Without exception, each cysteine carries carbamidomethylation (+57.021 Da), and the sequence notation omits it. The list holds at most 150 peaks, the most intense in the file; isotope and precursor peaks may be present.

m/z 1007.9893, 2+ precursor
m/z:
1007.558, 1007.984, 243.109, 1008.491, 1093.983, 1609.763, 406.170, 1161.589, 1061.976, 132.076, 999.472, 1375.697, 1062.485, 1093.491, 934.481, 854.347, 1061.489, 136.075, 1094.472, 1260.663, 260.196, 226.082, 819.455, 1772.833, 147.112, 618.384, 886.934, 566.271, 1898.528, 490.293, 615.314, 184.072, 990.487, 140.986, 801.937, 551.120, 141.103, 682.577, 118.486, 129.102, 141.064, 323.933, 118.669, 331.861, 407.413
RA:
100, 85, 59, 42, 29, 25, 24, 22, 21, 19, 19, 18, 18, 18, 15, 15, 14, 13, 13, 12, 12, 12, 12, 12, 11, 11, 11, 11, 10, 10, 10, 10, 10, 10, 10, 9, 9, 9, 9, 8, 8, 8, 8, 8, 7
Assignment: NQYSFDVNIDSNKTEIK - 0.99
Modified residues: none | Molecular formula: C87H135N23O32 | Error: -0.1 ppm | Bond coverage: 11 of 16 | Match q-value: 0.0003 | Taxon: Marchantia polymorpha | Neutral mass: 2013.964 Da | Stretches of unproven order: N1-Q2, S4-F5, N8-I9, S11-N12, T14-E15
Identified fragments: 129.10 = y1-H2O | 136.08 = Imm-Y | 147.11 = y1 | 226.08 = b2-NH3 | 243.11 = b2 | 260.20 = y2 | 406.17 = b3 | 490.29 = y4 | 618.38 = y5 | 819.46 = y7 | 886.93 = y15++ | 934.48 = y8 | 999.47 = prec-NH3++ | 1007.98 = prec++ | 1008.49 = prec++ 13C | 1161.59 = y10 | 1260.66 = y11 | 1375.70 = y12

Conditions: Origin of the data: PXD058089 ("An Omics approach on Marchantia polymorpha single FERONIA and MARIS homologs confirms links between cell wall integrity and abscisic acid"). Material from Marchantia polymorpha was analysed. Protease used: trypsin. Fragmentation by HCD; spectra measured on Q Exactive Plus.